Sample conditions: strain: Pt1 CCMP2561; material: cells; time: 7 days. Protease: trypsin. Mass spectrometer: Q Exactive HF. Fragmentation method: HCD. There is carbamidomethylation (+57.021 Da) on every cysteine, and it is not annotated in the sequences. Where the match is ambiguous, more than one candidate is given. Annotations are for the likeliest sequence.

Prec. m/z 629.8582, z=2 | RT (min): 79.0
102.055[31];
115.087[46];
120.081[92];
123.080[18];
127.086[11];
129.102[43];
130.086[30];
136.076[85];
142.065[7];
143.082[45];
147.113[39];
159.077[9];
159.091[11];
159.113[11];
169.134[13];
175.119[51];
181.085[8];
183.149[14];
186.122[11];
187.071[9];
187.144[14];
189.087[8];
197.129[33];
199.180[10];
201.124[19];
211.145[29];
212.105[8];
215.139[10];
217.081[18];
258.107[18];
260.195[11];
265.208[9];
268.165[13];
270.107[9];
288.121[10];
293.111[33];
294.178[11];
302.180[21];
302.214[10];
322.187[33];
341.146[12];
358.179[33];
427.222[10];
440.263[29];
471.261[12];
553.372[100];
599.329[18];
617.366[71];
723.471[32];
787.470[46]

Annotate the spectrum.
y1 (147.113) | y2 (260.195) | y5 (617.366) | y7 (787.470) | b2 (143.082) | b3 (258.107) | y1-H2O (129.102) | y1-NH3 (130.086) | y5-CH4SO (553.372) | y7-CH4SO (723.471) | b4-H2O (341.146) | a2 (115.087) | internal GLP (268.165) | internal PLM(ox) (358.179) | internal LPLM(ox) (471.261)

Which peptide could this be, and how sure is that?
- AADTLGLPLM(ox)LK, 0.99

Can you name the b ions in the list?
b2 and b3.